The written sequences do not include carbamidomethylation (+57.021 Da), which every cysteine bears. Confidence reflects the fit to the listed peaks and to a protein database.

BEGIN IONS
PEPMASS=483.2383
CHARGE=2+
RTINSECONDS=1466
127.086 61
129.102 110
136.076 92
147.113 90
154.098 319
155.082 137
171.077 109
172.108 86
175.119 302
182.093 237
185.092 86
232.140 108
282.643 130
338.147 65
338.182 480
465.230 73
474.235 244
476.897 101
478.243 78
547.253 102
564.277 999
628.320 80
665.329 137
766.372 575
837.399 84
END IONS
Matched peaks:
y1 +R 175.119
y2 +Y 338.182
y4 +PE 564.277
y4²⁺ 282.643
y5 +T 665.329
y6 +T 766.372
y7 +A 837.399
y4-NH3 547.253
b2-H2O 182.093
a2 172.108
parent-H2O²⁺ 474.235
immonium Y 136.076
Top hit: QATTPEYR
Estimated probability: 0.99
PTMs: none | Formula: C41H64N12O15 | Calculated monoisotopic mass: 964.4614 Da | Mass error: +0.7 ppm | Matched intensity: 71% | Backbone bonds with an ion: 6 of 7 | Source protein: Serine hydroxymethyltransferase (LOC101254439, A0A3Q7FCE4) | Residues: 347-354 | Neutral mass: 964.462 Da | Order taken from the database: P5-E6

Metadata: The sample is from Solanum lycopersicum. The sample: strain: Micro-Tom; material: stamens from 10 mm floral buds. The proteins underwent trypsin digestion. Data were collected on Q Exactive.